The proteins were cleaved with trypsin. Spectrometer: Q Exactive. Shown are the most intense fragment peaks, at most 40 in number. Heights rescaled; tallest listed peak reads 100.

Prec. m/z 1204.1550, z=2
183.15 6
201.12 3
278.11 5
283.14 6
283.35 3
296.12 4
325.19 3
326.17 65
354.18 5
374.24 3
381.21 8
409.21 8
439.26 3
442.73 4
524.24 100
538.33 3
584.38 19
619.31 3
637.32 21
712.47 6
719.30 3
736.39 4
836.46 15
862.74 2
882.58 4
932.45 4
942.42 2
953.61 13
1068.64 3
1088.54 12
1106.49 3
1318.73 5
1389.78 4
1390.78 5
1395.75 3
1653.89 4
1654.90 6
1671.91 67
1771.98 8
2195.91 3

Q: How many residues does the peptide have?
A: 23 residues.

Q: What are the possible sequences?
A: [Gln->pyro-Glu]-QSPIDIVPGQASYDAGLKPLNLK
Match confidence: good, 90%
Other candidates: none found

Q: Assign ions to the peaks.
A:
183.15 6 n/a
201.12 3 n/a
278.11 5 b3-H2O
283.14 6 PGQ internal
283.35 3 n/a
296.12 4 b3
325.19 3 PLN internal
326.17 65 PID internal
354.18 5 PGQA internal
374.24 3 y3
381.21 8 a4
409.21 8 b4
439.26 3 PIDI internal
442.73 4 n/a
524.24 100 b5
538.33 3 PIDIV internal
584.38 19 y5
619.31 3 b6-H2O
637.32 21 b6
712.47 6 y6
719.30 3 n/a
736.39 4 b7
836.46 15 y16++
862.74 2 n/a
882.58 4 y8
932.45 4 n/a
942.42 2 n/a
953.61 13 y9
1068.64 3 y10
1088.54 12 n/a
1106.49 3 n/a
1318.73 5 y12
1389.78 4 y13
1390.78 5 y13 13C
1395.75 3 n/a
1653.89 4 y16-H2O
1654.90 6 y16-NH3
1671.91 67 y16
1771.98 8 n/a
2195.91 3 n/a

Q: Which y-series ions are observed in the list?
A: y3, y5, y6, y8, y9, y10, y12, y13 and y16.

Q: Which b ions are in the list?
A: b3, b4, b5, b6 and b7.

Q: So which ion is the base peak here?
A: m/z 524.24 is assigned as b5, that is, the first 5 residues (QSPID), charge 1+.

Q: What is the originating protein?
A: Carbonic anhydrase (A0A8C4HQX5), residues 29 to 51; the same sequence is also encoded elsewhere (other genes: 1).